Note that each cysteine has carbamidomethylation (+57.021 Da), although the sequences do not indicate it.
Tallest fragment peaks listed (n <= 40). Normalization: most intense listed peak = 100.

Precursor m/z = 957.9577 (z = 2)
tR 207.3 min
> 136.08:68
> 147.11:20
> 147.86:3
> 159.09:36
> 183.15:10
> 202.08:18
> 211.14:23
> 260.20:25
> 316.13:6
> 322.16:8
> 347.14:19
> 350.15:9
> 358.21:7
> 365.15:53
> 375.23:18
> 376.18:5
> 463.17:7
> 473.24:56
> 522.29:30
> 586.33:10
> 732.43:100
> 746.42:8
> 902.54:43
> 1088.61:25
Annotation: 147.11 -> y1; 260.20 -> y2; 375.23 -> y3; 522.29 -> y4; 732.43 -> y6; 902.54 -> y8; 1088.61 -> y9; 202.08 -> b2; 365.15 -> b3; 347.14 -> b3-H2O; 183.15 -> internal LP-CO; 211.14 -> internal LP; 316.13 -> internal WE; 322.16 -> internal YW-CO; 350.15 -> internal YW; 358.21 -> internal PLF; 463.17 -> internal WEM[Oxidation]; 473.24 -> internal PLFD; 586.33 -> internal PLFDI; 136.08 -> Y immonium; 159.09 -> W immonium
Interpretation: NSYWEM[Oxidation]WGLPLFDIK, 0.99
Mods: oxidation on M6 | Molecular formula: C92H127N19O24S | Calculated monoisotopic mass: 1913.9022 Da | Cleavages seen: 9 of 14 | Observed mass: 1913.901 Da

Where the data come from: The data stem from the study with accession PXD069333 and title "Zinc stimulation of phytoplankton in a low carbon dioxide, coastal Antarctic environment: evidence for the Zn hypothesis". Sample details: organism: marine phytoplankton community (marine metagenome); material: seawater particulate biomass on GFF filter; setting: coastal Antarctic surface ocean, shipboard incubation. Digested with trypsin. Instrument of acquisition: Orbitrap Fusion.